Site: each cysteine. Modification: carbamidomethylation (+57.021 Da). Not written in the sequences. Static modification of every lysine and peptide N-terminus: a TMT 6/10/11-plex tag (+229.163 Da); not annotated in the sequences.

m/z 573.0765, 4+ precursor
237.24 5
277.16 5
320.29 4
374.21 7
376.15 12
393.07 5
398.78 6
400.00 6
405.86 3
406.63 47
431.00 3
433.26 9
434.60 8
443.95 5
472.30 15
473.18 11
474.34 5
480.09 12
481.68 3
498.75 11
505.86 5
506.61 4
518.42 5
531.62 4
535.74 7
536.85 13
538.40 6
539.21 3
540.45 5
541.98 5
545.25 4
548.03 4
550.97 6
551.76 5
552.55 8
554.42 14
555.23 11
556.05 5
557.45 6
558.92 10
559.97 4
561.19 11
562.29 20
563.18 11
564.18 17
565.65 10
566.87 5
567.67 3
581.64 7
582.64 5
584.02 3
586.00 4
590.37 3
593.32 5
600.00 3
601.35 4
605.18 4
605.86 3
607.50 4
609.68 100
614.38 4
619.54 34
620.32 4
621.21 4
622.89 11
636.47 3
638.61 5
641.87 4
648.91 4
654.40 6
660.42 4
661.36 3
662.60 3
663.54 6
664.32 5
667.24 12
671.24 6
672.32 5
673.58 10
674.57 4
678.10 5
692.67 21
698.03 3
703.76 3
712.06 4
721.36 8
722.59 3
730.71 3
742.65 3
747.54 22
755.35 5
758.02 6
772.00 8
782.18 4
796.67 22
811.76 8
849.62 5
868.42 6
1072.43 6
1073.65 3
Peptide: VAPGIEFEPM[Oxidation]LIPHHK (98%)
Modified residues: oxidation on M10 | Calculated monoisotopic mass: 2288.2757 Da | Protein match: Triacylglycerol hydrolase DDHD2 (Ddhd2, Q80Y98) | Protein's organism: Mus musculus
Peaks accounted for: 609.68: y8++ | 406.63: y8+++ | 747.54: y4 | 796.67: b6 | 472.30: b7++ | 554.42: b4 | 536.85: b8++ | 376.15: y1 | 498.75: y10+++ | 561.19: y7++ | 772.00: b12++ | 811.76: b13-H2O++ or y11++

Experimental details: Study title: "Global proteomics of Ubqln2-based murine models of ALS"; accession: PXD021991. Organisms in this study: Homo sapiens and Mus musculus. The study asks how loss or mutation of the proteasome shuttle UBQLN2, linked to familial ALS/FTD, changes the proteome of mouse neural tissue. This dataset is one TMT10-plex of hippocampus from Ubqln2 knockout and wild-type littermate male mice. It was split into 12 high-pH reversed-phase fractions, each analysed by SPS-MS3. Conditions of this sample: material: hippocampus; tmt channels: Ubqln2 knockout and wild type littermates mixed; method: TMT10-plex SPS-MS3, Orbitrap Fusion; fraction: 12. Proteins were digested with trypsin. Spectra were acquired by CID fragmentation. Fragment masses are of low resolution, good to about 0.5 m/z.